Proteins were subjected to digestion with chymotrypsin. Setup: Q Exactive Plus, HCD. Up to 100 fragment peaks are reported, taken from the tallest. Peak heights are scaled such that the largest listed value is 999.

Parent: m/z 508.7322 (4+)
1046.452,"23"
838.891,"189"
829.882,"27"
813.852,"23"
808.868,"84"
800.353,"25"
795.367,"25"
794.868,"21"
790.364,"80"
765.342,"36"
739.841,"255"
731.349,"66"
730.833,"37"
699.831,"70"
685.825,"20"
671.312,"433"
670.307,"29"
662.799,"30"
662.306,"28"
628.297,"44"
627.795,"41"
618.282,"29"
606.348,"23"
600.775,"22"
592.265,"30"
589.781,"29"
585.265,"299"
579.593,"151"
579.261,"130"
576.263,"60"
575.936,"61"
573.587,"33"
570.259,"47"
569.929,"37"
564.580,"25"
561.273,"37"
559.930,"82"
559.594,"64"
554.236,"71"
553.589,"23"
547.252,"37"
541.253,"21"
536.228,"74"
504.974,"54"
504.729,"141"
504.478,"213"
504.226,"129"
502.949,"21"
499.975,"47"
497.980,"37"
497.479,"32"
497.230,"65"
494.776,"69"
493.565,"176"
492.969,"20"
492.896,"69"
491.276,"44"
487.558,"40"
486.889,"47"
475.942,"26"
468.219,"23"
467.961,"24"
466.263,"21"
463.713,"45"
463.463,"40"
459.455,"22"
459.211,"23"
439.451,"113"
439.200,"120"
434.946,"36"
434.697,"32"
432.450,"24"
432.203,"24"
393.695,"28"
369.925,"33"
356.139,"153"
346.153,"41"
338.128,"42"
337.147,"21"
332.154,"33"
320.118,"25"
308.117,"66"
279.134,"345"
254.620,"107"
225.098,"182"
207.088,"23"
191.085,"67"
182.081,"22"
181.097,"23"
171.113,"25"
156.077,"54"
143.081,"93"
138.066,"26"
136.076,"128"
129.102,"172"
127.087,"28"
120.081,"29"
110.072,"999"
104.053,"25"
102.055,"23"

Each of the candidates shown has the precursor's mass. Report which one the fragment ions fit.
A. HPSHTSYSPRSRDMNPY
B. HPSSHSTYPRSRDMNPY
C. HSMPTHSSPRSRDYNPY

Choice C, HSMPTHSSPRSRDYNPY.

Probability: 0.99
Matched peaks:
110.072  immonium H
671.312  y11²⁺
279.134  y2
585.265  b15³⁺
739.841  y12²⁺
504.478  parent-NH3⁴⁺
838.891  y14²⁺
225.098  b2
493.565  y12³⁺
356.139  b3
504.729  parent-NH3⁴⁺ isotope
504.226  parent-H2O⁴⁺
136.076  immonium Y
559.930  y14³⁺ isotope
790.364  y13²⁺
536.228  b5-H2O
554.236  b5
492.896  b13³⁺
559.594  y14³⁺
628.297  y10²⁺ isotope
338.128  b3-H2O
627.795  y10²⁺
346.153  b6²⁺
730.833  y12-H2O²⁺
547.252  b14³⁺
662.799  y11-NH3²⁺
662.306  y11-H2O²⁺
829.882  y14-H2O²⁺
104.053  immonium M
207.088  b2-H2O
182.081  y1
337.147  b6-H2O²⁺